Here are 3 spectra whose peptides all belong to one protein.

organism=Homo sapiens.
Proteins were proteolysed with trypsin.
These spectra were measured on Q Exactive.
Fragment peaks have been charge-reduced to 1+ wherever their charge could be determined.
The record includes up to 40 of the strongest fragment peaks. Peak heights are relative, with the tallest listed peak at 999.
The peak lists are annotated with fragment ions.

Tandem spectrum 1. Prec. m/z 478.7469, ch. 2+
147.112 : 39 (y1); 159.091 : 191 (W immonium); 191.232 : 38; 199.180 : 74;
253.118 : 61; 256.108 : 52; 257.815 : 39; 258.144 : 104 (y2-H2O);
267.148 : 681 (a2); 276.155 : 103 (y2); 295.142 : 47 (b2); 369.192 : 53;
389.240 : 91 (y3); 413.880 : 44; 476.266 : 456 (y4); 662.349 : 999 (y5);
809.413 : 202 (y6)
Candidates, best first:
1) FFWSLEK 99%

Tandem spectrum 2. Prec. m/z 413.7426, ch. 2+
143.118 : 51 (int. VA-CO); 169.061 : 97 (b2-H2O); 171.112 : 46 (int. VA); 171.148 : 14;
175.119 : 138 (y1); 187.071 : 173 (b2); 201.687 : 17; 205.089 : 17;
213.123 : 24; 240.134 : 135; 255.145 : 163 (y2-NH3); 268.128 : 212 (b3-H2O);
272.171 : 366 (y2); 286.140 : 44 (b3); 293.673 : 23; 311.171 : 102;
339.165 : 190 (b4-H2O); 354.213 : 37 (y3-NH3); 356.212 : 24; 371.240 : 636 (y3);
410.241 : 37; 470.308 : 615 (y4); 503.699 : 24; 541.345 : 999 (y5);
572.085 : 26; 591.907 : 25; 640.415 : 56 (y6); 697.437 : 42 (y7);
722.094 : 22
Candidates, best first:
1) EGVAVVPR 99%

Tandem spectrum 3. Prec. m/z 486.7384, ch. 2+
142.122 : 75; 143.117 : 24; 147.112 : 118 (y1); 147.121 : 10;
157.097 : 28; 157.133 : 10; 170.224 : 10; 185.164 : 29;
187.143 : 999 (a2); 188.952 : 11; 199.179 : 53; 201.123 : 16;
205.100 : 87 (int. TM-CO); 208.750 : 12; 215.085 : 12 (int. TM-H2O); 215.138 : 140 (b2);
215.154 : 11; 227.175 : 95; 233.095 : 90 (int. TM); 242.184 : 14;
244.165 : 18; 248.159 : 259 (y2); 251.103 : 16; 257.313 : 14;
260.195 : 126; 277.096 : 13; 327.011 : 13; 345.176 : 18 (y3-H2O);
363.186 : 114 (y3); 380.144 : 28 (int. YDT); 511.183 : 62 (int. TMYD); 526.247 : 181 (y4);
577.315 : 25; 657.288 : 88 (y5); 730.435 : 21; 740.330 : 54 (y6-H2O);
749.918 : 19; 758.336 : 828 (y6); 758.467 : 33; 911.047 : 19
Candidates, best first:
1) TITMYDTK 99%

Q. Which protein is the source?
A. Serine/threonine-protein kinase/endoribonuclease IRE1 (ERN1, O75460).

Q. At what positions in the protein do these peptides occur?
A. TITMYDTK (162-169), EGVAVVPR (302-309), FFWSLEK (831-837).

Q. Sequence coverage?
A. 23 of 977 residues covered (2%).